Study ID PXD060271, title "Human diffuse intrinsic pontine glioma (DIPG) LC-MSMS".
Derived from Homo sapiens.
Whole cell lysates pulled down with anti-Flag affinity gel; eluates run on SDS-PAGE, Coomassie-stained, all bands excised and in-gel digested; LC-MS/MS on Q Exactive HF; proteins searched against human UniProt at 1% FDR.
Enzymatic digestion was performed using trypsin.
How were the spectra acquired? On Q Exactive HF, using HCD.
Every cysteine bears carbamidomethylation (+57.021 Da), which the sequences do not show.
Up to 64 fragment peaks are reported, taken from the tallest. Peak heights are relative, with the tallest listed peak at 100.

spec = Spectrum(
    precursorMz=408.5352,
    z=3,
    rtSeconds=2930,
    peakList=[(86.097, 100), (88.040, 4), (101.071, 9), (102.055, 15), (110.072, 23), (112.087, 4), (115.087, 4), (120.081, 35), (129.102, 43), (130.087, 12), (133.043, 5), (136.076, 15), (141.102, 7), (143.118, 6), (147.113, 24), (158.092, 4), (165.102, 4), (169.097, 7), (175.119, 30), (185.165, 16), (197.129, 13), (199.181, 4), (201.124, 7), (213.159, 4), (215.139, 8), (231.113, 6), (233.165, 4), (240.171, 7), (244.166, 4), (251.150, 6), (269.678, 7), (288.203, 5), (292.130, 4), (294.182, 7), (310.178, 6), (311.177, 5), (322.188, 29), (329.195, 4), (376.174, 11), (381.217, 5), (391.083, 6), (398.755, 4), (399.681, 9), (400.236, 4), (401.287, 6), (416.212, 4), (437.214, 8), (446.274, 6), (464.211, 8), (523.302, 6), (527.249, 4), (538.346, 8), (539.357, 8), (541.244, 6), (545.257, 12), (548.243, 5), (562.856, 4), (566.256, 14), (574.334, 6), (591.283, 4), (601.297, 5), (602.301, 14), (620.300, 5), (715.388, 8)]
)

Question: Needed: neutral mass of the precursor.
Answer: 1222.584 Da, which is the difference m/z − 1.00728 multiplied by 3.

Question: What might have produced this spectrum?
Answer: KASEEIEDFR (confidence 99%)

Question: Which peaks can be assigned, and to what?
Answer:
- 175.12: y1 +R
- 322.19: y2 +F
- 437.21: y3 +D
- 566.26: y4 +E
- 416.21: b4
- 545.26: b5 +E
- 158.09: y1-NH3
- 548.24: y4-H2O
- 527.25: b5-H2O
- 86.10: L/I immonium
- 88.04: D immonium
- 102.06: E immonium
- 112.09: R-NH3 immonium
- 120.08: F immonium

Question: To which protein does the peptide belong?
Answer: Intraflagellar transport protein 43 homolog (IFT43, Q96FT9), residues 76 to 85.

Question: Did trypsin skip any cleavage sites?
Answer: 1, after K1.

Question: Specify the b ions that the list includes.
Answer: b4 and b5.

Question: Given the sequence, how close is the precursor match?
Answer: The calculated m/z comes out at 408.5349, for an error of +0.6 ppm.